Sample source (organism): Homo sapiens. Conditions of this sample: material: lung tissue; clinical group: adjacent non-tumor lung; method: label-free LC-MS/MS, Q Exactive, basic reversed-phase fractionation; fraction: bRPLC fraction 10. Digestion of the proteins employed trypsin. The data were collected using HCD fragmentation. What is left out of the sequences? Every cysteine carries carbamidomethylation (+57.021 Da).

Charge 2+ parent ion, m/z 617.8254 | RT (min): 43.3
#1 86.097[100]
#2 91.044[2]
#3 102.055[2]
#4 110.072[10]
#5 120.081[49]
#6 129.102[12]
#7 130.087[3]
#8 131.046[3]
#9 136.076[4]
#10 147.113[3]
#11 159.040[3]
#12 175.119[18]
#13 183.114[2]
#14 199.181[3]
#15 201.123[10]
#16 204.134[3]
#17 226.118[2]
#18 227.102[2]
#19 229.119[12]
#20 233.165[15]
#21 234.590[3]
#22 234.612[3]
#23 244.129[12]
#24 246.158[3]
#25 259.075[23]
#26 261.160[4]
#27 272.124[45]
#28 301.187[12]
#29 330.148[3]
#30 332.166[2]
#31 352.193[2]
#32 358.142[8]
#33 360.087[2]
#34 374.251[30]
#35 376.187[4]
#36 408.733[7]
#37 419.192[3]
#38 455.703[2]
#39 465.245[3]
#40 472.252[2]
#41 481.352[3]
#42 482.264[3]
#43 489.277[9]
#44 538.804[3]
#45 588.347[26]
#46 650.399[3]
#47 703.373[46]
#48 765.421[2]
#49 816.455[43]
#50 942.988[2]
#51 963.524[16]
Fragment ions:
* 175.119 = y_1
* 246.158 = y_2
* 374.251 = y_3
* 489.277 = y_4
* 588.347 = y_5
* 703.373 = y_6
* 352.193 = y_6^2+
* 816.455 = y_7
* 408.733 = y_7^2+
* 963.524 = y_8
* 482.264 = y_8^2+
* 538.804 = y_9^2+
* 159.040 = b_1
* 272.124 = b_2
* 419.192 = b_3
* 472.252 = y_4-NH3
* 131.046 = a_1
* 244.129 = a_2
* 201.123 = int. LD-CO
* 229.119 = int. LD
* 233.165 = int. LF-CO
* 261.160 = int. LF
* 376.187 = int. FLD
* 86.097 = imm(L/I)
* 120.081 = imm(F)
Hits:
- (+43.01)-DLFLDVDKAR [0.99]
Modifications: carbamylation on the N-terminus
Calculated monoisotopic mass: 1233.6354 Da
Bond coverage: 9 of 9
Observed mass: 1233.636 Da